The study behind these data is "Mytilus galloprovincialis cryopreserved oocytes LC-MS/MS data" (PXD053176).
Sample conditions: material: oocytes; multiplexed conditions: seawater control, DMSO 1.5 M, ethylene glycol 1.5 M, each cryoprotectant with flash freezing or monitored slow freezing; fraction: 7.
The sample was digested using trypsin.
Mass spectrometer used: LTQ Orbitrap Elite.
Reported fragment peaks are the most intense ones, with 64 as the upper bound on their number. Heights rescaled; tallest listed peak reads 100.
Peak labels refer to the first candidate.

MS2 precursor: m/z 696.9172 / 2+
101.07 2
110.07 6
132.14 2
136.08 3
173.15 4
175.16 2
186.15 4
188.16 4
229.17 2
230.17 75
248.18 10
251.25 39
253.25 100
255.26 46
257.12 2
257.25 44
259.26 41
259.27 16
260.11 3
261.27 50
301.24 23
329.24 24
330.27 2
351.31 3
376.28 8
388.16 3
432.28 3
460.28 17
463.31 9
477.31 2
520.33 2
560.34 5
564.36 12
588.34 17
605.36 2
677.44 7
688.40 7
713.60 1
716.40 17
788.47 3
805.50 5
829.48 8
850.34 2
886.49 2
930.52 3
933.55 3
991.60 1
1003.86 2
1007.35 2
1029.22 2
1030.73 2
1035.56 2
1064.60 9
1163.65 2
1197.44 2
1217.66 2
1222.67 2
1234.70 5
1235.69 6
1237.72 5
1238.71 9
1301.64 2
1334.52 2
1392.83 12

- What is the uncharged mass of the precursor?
  In daltons, 1391.820, from (m/z − 1.00728) × 2.

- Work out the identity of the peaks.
  376.28	y1+ +K[+229.1629]
463.31	y2+ +S
564.36	y3+ +T
677.44	y4+ +L
805.50	y5+ +Q
933.55	y6+ +Q
1064.60	y7+ +M
329.24	b1+ +[+229.1629]-V
460.28	b2+ +M
588.34	b3+ +Q
716.40	b4+ +Q
829.48	b5+ +L
930.52	b6+ +T
788.47	y5-NH3+
301.24	a1+
432.28	a2+
560.34	a3+
688.40	precursor-NH3++
1392.83	precursor+
388.16	int. MQQ
101.07	imm(Q)
230.17	cleaved tag

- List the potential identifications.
  [+229.1629]-VMQQLTSK[+229.1629] [almost certain]

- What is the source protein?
  Intraflagellar transport protein 74 (MGAL_10B066030, A0A8B6GD36), residues 511 to 518.